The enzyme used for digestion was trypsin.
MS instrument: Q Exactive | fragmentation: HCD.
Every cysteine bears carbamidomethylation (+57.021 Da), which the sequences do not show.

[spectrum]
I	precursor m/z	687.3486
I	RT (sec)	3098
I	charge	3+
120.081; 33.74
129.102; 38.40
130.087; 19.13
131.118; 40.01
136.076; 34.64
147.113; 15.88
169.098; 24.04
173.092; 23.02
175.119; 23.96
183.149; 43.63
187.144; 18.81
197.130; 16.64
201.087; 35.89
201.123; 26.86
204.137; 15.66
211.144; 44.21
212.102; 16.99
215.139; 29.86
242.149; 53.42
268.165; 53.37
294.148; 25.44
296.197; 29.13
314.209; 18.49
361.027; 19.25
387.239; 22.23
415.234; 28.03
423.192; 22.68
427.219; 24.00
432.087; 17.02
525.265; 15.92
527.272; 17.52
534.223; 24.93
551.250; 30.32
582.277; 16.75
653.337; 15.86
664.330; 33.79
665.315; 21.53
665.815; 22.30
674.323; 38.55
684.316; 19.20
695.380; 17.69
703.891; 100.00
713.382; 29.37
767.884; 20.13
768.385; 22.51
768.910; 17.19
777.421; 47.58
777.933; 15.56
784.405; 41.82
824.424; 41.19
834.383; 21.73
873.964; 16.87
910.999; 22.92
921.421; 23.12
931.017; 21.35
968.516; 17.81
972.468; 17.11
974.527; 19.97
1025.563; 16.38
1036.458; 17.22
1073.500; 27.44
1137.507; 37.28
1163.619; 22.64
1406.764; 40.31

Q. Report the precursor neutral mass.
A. Multiplying (m/z − 1.00728) by 3 gives a neutral mass of 2059.024 Da.

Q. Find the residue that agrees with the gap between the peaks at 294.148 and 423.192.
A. Observed difference: 129.044. Matching residue: glutamate (E). Residue mass: 129.043.

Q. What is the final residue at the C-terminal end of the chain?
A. The residue is lysine (K).

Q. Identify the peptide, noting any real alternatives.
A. AEQTLGLPITDEQIQEM[Oxidation]K
P(correct): 99%
Other candidates: none in contention

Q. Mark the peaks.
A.
* 129.102 = y1-18
* 130.087 = y1-17
* 147.113 = y1
* 173.092 = a2
* 201.087 = b2
* 212.102 = y3^2
* 268.165 = internal GLP
* 294.148 = y2
* 423.192 = y3
* 427.219 = internal PITD
* 525.265 = b5-18
* 534.223 = y4-17
* 551.250 = y4
* 582.277 = b6-18
* 664.330 = y5
* 665.315 = y11-18^2
* 665.815 = y11-17^2
* 674.323 = y11^2
* 684.316 = internal PITDEQ
* 695.380 = b7-18
* 713.382 = b7
* 921.421 = y7
* 972.468 = y8-64
* 1036.458 = y8
* 1137.507 = y9

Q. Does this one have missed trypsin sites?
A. No site was missed.

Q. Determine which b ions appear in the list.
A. b2 and b7.

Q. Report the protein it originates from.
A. Adenylosuccinate lyase (ADSL, P30566), residues 49 to 66.

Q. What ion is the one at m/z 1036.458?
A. m/z 1036.458 is assigned as y8, that is, the last 8 residues (DEQIQEMK), charge 1+.